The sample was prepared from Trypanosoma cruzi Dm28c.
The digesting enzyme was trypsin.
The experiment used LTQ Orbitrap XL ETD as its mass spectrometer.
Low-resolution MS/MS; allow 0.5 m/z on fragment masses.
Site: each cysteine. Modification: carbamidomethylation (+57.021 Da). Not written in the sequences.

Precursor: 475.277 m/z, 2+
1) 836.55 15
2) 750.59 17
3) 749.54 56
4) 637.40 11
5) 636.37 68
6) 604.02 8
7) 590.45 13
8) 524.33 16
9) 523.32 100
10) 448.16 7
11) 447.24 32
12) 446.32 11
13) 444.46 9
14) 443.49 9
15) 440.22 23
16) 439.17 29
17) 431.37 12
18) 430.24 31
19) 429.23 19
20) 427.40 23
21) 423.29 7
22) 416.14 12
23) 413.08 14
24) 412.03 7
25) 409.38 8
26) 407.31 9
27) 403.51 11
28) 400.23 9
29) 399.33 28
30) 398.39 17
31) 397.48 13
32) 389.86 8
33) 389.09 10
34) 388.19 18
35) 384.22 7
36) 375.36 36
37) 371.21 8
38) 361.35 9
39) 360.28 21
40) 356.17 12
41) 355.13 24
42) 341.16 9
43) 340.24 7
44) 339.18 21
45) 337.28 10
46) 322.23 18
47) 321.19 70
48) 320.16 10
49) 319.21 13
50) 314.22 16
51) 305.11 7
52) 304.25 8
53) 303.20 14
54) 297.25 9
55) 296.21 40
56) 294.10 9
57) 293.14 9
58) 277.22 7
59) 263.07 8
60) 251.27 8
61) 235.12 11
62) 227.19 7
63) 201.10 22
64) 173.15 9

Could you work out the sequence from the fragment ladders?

The precursor has m/z 475.277 and charge 2+, which gives a neutral mass of 948.539 Da.

With water plus a proton (19.018) as the starting point, the y ladder from the C-terminus reads:
y ion 360.28: +341.26 = residues left unassigned
y ion 523.32: +163.04 = Y
y ion 636.37: +113.05 = L/I
y ion 749.54: +113.17 = L/I
y ion 836.55: +87.01 = S
From the end of the y ladder to the whole peptide (MH+): 113.00 = L/I

b series, N-terminal residue first, counted from a proton (1.007):
b2 201.10: +200.09 = a gap that may be A + E, or L/I + S, or T + V (this step gives no order)
b3 314.22: +113.12 = L/I
b4 427.40: +113.18 = L/I
b5 590.45: +163.05 = Y
MH+ minus water minus the last b ion: 341.09 = residues left unassigned

Result: LSLLY(341.26 Da), incomplete where a mass is shown. Each L may be isoleucine.

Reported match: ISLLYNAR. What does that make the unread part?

- NAR: calculated 341.181, observed 341.26
Whole peptide: calculated 948.539 Da, measured 948.539.

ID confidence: very high, 99%
Peak assignments:
- 360.28: y3+
- 523.32: y4+
- 636.37: y5+
- 749.54: y6+
- 375.36: y6++
- 836.55: y7+
- 201.10: b2+
- 314.22: b3+
- 427.40: b4+
- 590.45: b5+
- 296.21: b3-H2O+
- 409.38: b4-H2O+
- 173.15: a2+
- 524.33: y4+ isotope
- 637.40: y5+ isotope
- 750.59: y6+ isotope